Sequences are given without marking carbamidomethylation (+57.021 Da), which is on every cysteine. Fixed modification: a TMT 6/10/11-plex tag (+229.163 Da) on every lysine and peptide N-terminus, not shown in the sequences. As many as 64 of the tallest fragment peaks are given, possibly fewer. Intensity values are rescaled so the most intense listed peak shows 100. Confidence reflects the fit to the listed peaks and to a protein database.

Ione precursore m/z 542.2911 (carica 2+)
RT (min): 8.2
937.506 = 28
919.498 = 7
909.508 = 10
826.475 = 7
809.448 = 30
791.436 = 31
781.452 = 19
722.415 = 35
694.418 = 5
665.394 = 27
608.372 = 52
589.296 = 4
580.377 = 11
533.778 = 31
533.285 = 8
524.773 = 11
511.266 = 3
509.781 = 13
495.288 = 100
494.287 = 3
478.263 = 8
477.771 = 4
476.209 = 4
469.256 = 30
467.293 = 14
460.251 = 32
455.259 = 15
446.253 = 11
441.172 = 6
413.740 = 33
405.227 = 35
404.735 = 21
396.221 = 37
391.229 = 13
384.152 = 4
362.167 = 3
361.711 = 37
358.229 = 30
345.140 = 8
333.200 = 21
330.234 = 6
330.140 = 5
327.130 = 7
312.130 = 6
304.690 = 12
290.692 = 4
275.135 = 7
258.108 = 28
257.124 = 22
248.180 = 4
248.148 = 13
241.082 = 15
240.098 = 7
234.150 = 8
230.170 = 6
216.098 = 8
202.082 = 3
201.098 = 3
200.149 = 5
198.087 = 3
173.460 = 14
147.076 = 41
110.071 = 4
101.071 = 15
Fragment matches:
Imm-Q 101.071
Imm-H 110.071
y(1) 147.076
internal SQ-H2O 198.087
internal GGS 202.082
internal SQ 216.098
intact tag 230.170
y(2)-H2O 257.124
y(2)-NH3 258.108
y(2) 275.135
internal GGSQ 330.140
a(1) 330.234
b(4) 2+ 333.200
y(3)-NH3 345.140
b(1) 358.229
b(5) 2+ 361.711
y(3) 362.167
b(6)-H2O 2+ 396.221
b(6) 2+ 405.227
b(7)-H2O 2+ 460.251
a(2) 467.293
b(7) 2+ 469.256
y(5) 476.209
b(2)-NH3 478.263
b(2) 495.288
prec-H2O 2+ 533.285
prec-NH3 2+ 533.778
a(3) 580.377
y(6) 589.296
b(3) 608.372
b(4) 665.394
a(5) 694.418
b(5) 722.415
a(6) 781.452
b(6)-H2O 791.436
b(6) 809.448
a(7) 909.508
b(7)-H2O 919.498
b(7) 937.506
Putative peptide: QHLGGSQQ
Confidence: very high, 99%
Molecular formula: C42[13C]4H75N14[15N]O15 | Mass error: +0.4 ppm | Share of listed intensity explained: 77% | Bonds covered: 7 of 7 | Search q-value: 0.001 | Protein: Semenogelin-2 (SEMG2, Q02383) | Precursor neutral mass: 1082.568 Da | Cleavage: one end was not made by the enzyme

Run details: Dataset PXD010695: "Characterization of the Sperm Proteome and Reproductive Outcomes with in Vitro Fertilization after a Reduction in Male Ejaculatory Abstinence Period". The sample derives from Homo sapiens. Sample details: material: sperm from semen; clinical group: normal. The sample was digested using trypsin. Data were collected with HCD fragmentation on Orbitrap Fusion.